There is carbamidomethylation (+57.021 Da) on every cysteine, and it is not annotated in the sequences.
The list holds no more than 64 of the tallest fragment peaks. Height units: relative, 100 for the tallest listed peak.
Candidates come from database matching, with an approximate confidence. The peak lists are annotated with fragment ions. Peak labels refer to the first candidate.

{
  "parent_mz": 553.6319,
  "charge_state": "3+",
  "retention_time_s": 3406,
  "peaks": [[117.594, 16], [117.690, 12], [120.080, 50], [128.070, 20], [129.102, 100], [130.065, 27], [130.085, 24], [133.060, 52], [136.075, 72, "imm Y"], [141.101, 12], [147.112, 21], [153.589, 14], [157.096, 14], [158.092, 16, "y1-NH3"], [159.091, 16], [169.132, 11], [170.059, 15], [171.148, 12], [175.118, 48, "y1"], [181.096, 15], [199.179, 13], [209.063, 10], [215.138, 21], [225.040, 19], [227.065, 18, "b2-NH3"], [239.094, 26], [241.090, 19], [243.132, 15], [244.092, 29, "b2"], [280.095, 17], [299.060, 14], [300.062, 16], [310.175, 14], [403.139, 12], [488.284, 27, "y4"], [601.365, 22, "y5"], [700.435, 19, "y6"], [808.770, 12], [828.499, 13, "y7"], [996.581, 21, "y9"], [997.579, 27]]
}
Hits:
* DQYQKPAQVIEALR: 99%
Modified residues: none; Formula: C73H119N21O23; Calculated mass: 1657.8788 Da; Precursor mass error: -2.9 ppm; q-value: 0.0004; Measured neutral mass: 1657.874 Da

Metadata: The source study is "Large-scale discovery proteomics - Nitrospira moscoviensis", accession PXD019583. Species of origin: Nitrospira moscoviensis. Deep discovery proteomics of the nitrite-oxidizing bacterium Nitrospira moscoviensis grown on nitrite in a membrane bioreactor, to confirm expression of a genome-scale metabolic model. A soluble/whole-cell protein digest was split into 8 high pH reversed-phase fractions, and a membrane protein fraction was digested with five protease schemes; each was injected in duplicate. Experimental condition: run type: fraction series; strain: M-1; genome: NZ_CP011801.1; material: cells; medium: NOB mineral salts medium with nitrite; setting: membrane bioreactor, steady state; extract: soluble protein fraction, high pH reversed-phase fractionated; fraction: high pH fraction 4. For digestion, trypsin was used. Measured on Q Exactive.